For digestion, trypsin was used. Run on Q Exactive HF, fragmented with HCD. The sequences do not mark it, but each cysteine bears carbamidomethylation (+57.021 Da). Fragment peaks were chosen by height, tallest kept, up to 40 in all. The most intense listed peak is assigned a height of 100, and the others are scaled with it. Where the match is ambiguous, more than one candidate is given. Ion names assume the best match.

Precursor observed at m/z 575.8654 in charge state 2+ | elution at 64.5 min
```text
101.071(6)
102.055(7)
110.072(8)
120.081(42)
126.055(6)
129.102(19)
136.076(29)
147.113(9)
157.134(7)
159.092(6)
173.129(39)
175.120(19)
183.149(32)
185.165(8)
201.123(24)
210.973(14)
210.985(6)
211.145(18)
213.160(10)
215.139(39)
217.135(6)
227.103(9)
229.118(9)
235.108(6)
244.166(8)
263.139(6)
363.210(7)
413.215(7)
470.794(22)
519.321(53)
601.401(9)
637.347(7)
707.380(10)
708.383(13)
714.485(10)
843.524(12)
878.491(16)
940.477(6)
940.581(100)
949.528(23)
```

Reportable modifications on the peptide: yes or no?
None.

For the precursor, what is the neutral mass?
Applying (m/z − 1.00728) × 2 yields 1149.716 Da.

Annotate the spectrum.
y1 175.120
y5 601.401
y6 714.485
y7 843.524
y8 940.581
y8(2+) 470.794
y9(2+) 519.321
b2 211.145
a2 183.149
imm. E 102.055

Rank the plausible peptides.
* LPPEITLVLR: 0.99

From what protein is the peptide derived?
Titin-like isoform X3 (LOC116288075, A0A6P8HDK5, Actinia tenebrosa), residues 11658 to 11667.

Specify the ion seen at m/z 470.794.
m/z 470.794 corresponds to y8(2+), i.e. the last 8 residues (PEITLVLR), charge 2+.

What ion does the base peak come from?
The identity of the m/z 940.581 peak is y8: the last 8 residues (PEITLVLR), charge 1+.